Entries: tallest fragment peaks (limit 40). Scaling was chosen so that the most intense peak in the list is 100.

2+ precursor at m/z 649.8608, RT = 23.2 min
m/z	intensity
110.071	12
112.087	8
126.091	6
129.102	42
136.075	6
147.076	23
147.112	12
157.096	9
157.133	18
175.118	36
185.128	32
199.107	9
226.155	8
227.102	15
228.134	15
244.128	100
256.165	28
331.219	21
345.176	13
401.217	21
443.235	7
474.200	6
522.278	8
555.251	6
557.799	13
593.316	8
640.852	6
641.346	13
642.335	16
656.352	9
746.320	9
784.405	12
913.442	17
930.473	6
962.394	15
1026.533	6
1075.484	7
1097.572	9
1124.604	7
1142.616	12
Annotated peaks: 175.118 = y1; 331.219 = y2; 401.217 = y6^2; 930.473 = y7; 522.278 = y8^2; 557.799 = y9^2; 593.316 = y10^2; 185.128 = b2; 256.165 = b3; 1124.604 = b10; 443.235 = y3-NH3; 656.352 = y5-NH3; 784.405 = y6-NH3; 913.442 = y7-NH3; 1026.533 = y8-NH3; 1097.572 = y9-NH3; 157.133 = a2; 640.852 = prec-H2O^2; 641.346 = prec-NH3^2; 112.087 = R-NH3 immonium
Possible sequences:
- LAALEQNVERR | confident
Formula: C54H95N19O18; Error: -2.5 ppm; Explained intensity: 45%; Bond coverage: 7 of 10; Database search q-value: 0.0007; From protein: Bromodomain adjacent to zinc finger domain protein 2A (BAZ2A, Q9UIF9); Position in protein: 1590-1600; Residues whose order the peaks leave open: Q6-E9

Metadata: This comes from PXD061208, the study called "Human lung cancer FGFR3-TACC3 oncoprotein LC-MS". Material from Homo sapiens was analysed. The sample: strain: A549; material: cell lysate immunoprecipitate; genotype: FGFR3 overexpression; extract: anti-FLAG immunoprecipitation. Peptides were generated by digestion with trypsin. Recorded with HCD fragmentation (instrument: Orbitrap Exploris 480).